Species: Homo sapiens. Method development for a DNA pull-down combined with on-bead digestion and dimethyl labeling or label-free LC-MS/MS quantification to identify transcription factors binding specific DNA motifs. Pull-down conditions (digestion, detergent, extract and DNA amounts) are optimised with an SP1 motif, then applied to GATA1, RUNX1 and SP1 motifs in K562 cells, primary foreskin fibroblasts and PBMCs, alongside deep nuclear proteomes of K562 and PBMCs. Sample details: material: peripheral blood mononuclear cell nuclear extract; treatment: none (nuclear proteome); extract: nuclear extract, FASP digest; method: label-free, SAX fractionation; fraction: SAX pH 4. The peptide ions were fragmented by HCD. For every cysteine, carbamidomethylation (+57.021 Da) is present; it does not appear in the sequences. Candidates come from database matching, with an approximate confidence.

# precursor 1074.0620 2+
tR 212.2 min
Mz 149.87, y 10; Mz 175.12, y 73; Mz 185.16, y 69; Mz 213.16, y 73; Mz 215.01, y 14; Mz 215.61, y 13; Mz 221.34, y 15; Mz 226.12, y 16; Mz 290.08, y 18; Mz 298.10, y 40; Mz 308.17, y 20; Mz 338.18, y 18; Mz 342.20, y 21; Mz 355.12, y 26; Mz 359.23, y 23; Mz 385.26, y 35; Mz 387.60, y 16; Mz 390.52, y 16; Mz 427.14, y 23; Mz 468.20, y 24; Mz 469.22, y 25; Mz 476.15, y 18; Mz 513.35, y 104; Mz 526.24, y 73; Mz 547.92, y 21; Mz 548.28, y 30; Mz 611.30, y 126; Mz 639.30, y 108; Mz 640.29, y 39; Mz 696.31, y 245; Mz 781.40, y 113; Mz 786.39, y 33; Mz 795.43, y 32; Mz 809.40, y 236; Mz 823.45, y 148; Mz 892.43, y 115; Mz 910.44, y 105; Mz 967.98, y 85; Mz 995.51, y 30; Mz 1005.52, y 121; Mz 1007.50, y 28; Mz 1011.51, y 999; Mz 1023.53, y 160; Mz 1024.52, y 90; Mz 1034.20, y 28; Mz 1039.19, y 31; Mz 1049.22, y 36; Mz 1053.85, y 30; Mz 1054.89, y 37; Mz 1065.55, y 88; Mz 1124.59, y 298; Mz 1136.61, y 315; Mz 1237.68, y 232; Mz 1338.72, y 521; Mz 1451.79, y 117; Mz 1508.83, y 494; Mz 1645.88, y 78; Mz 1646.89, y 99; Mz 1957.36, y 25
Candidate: IVECHGITLLPQFLGMYR, firm
Mods: only the fixed ones | Monoisotopic mass: 2146.1067 Da | Error: +1.3 ppm | Cleavages seen: 14 of 17 | Precursor neutral mass: 2146.109 Da | Stretches of unproven order: I1-V2, P11-Q12, F13-L14
Peak assignments:
y1 175.12
y2 338.18
y3 469.22
y4 526.24
y6 786.39
y8 1011.51
y9 1124.59
y10 1237.68
y11 1338.72
y13 1508.83
y14 1645.88
y14++ 823.45
y16++ 967.98
b2 213.16
b3 342.20
b6 696.31
b7 809.40
b8 910.44
b9 1023.53
b10 1136.61
b8-H2O 892.43
b9-H2O 1005.52
a2 185.16
a7 781.40
p-NH3++ 1065.55
internal PQ 226.12
internal EC 290.08
internal CH 298.10
internal HGI 308.17
internal CHG 355.12
internal ECH 427.14
internal CHGI 468.20
y14 13C 1646.89